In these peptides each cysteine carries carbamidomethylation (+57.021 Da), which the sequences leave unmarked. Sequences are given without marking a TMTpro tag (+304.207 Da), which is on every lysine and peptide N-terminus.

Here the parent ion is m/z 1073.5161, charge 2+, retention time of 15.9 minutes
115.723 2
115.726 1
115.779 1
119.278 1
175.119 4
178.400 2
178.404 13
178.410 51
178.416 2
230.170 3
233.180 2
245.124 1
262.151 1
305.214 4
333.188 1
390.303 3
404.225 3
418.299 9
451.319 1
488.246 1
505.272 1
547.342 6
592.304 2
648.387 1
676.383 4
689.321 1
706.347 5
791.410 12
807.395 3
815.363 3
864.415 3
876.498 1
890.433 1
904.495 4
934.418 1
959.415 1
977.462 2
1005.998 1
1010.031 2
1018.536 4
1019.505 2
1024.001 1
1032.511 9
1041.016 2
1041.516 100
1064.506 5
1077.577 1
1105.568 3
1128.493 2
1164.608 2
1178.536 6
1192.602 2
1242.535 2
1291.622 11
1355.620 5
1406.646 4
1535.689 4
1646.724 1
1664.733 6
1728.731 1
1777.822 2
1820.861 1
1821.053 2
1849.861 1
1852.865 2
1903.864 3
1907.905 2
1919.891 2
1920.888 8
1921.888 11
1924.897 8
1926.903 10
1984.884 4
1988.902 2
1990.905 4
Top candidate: LEEDINSSM(+15.99)TNSTAASR [secure, 99%]
Modified residues: oxidation on M9 | Formula: C79[13C]7H145N23[15N]2O36S | Precursor error: -0.2 ppm | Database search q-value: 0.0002 | Observed mass: 2145.018 Da
Explained peaks: 1041.516 -> precursor-CH4SO++; 791.410 -> b4; 1291.622 -> y13-CH4SO; 418.299 -> b1; 547.342 -> b2; 1664.733 -> y16-CH4SO; 1178.536 -> y12-CH4SO; 1064.506 -> precursor-H2O++; 1355.620 -> y13; 706.347 -> y7; 1018.536 -> b6; 1535.689 -> y15-CH4SO; 904.495 -> b5; 676.383 -> b3; 175.119 -> y1; 305.214 -> cleaved tag; 1406.646 -> y14-CH4SO; 390.303 -> a1; 807.395 -> y8; 404.225 -> y4; 1105.568 -> b7; 1242.535 -> y12; 977.462 -> y10-CH4SO; 1164.608 -> a8; 1128.493 -> y11; 1192.602 -> b8; 592.304 -> y6; 1907.905 -> b16-CH4SO; 1728.731 -> y16; 876.498 -> a5; 689.321 -> y7-NH3; 262.151 -> y2; 505.272 -> y5; 648.387 -> a3; 333.188 -> y3; 488.246 -> y5-NH3; 1077.577 -> a7; 890.433 -> y9-CH4SO; 245.124 -> y2-NH3

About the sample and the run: The material is from Homo sapiens. Sample conditions: strain: HCT116; material: cell lysate; extract: soluble fraction after 48-58 °C heat gradient; multiplexed treatments: water control, O-acetyl-ADP-ribose, ADP-ribose, nicotinamide, NAD, AMP (1 mM each). Cleaved with trypsin. Acquired on Orbitrap Fusion Lumos with HCD.